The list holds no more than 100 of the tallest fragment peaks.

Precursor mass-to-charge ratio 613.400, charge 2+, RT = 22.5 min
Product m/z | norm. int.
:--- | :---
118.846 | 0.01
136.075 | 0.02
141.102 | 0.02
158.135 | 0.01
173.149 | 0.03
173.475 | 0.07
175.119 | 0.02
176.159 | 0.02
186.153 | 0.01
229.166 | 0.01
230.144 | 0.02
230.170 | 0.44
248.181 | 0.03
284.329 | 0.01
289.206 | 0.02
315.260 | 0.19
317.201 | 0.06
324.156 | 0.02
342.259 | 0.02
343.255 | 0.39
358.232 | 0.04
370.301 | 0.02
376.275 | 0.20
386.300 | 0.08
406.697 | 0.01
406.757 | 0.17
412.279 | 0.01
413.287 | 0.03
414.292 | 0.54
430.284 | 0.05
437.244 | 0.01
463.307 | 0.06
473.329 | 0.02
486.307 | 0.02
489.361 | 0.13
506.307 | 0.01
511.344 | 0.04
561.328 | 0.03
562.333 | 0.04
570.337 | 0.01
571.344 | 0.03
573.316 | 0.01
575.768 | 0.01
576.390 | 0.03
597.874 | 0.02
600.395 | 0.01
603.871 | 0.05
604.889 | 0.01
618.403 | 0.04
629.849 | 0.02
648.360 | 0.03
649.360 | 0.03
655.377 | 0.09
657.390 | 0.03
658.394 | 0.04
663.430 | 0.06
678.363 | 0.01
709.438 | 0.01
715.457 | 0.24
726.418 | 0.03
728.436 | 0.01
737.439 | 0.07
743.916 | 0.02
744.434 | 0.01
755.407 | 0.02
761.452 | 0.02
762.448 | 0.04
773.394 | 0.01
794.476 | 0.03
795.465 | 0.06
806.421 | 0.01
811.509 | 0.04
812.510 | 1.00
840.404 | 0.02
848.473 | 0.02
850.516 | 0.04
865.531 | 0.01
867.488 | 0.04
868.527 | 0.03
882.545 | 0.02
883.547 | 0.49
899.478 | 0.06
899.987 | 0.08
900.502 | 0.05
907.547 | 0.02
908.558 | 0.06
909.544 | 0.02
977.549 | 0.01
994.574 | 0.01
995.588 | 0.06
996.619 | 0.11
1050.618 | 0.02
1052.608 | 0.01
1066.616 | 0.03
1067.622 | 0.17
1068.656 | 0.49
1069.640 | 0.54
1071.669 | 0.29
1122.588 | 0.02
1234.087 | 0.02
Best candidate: (tmt)-LAPPELK(tmt)
Conf.: 0.80
Could also be: (tmt)-IAPPELK(tmt) (0.20)
I/L variants: identical fragment masses.
Measured neutral mass: 1224.785 Da
Peak annotations (first sequence): 812.510 [y5] | 414.292 [b2] | 883.547 [y6] | 230.170 [cleaved tag] | 343.255 [b1] | 715.457 [y4] | 376.275 [y1] | 315.260 [a1] | 406.757 [y5++] | 489.361 [y2] | 386.300 [a2] | 737.439 [b5] | 358.232 [y4++] | 618.403 [y3] | 850.516 [b6] | 511.344 [b3] | 324.156 [PPE internal] | 604.889 [parent-NH3++] | 600.395 [y3-H2O] | 865.531 [y6-H2O]

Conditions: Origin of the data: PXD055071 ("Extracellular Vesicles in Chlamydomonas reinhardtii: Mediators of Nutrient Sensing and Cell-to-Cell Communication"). The sample material stems from Chlamydomonas reinhardtii. Conditions of this sample: material: extracellular vesicles from culture medium. Digestion protease: trypsin. Fragmentation was carried out by HCD, with Orbitrap Fusion as the instrument.